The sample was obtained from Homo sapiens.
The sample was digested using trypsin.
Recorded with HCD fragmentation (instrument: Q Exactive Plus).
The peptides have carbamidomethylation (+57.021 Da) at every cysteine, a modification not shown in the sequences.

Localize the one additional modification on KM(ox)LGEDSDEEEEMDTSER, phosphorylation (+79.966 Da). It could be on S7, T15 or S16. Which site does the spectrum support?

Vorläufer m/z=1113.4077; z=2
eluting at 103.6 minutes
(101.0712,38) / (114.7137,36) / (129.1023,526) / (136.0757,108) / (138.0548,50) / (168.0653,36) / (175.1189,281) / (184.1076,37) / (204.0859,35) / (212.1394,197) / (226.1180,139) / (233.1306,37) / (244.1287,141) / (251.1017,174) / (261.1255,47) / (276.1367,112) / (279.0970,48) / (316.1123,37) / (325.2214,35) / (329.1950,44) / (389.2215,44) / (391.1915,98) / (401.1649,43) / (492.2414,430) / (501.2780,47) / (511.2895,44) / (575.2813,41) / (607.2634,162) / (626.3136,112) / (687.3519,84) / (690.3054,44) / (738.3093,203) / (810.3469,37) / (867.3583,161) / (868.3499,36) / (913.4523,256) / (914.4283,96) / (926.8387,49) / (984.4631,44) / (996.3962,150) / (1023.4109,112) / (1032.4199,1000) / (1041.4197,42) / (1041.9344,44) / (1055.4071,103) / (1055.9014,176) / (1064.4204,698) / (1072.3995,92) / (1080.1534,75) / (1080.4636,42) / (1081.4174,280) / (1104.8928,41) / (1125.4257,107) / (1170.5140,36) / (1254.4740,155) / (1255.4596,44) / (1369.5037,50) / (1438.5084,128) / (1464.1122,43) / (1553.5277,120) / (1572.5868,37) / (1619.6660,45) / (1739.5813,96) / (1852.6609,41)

Evidence: y4 at 492.2414, y5 at 607.2634 and y6 at 738.3093. Fits S7. Does not fit T15. Take y4 at 492.2414, y5 at 607.2634 and y6 at 738.3093: this evidence fits S7 and not S16. Result: site S7, KM(ox)LGEDS(ph)DEEEEMDTSER.

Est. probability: 99%
Fragment assignments: precursor-H3PO4²⁺ at 1064.4204; y4 at 492.2414; y1 at 175.1189; y6 at 738.3093; b2-CH4SO at 212.1394; y5 at 607.2634; y7 at 867.3583; y10 at 1254.4740; y8 at 996.3962; y12-H3PO4 at 1438.5084; y13-H3PO4 at 1553.5277; b6-CH4SO at 626.3136; b2 at 276.1367; y9 at 1125.4257; y3 at 391.1915; y11 at 1369.5037; y16-H3PO4²⁺ at 926.8387; b3 at 389.2215; b6 at 690.3054; b5-CH4SO at 511.2895; precursor-NH3²⁺ at 1104.8928; b5 at 575.2813; b3-CH4SO at 325.2214